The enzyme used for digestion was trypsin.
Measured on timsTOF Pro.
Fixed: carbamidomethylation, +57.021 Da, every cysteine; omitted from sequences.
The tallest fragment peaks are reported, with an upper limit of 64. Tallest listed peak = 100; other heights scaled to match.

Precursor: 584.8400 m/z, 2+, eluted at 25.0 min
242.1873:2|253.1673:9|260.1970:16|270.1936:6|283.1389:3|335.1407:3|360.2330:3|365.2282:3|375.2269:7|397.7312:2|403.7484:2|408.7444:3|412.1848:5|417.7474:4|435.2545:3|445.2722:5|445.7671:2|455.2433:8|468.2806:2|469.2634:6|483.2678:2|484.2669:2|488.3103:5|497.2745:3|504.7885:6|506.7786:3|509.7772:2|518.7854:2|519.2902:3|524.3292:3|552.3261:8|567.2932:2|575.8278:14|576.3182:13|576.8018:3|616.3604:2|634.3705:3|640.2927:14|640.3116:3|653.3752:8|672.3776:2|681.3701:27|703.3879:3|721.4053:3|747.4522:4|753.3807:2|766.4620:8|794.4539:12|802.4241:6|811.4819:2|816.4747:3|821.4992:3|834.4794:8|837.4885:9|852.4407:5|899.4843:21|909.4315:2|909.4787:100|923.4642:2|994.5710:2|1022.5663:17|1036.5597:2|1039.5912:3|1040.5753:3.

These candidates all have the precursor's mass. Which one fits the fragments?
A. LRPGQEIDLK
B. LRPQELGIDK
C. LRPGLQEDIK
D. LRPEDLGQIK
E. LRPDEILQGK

The peptide is LRPGQEIDLK (A).

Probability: 99%
Marked peaks:
mz,ion
260.1970,y2
375.2269,y3
488.3103,y4
802.4241,y7
899.4843,y8
270.1936,b2
552.3261,b5
681.3701,b6
794.4539,b7
397.7312,b7^2
909.4787,b8
455.2433,b8^2
1022.5663,b9
242.1873,y2-18
519.2902,y9-18^2
253.1673,b2-17
524.3292,a5
653.3752,a6
766.4620,a7
994.5710,a9
575.8278,precursor-18^2
283.1389,internal PGQ
412.1848,internal PGQE
640.2927,internal PGQEID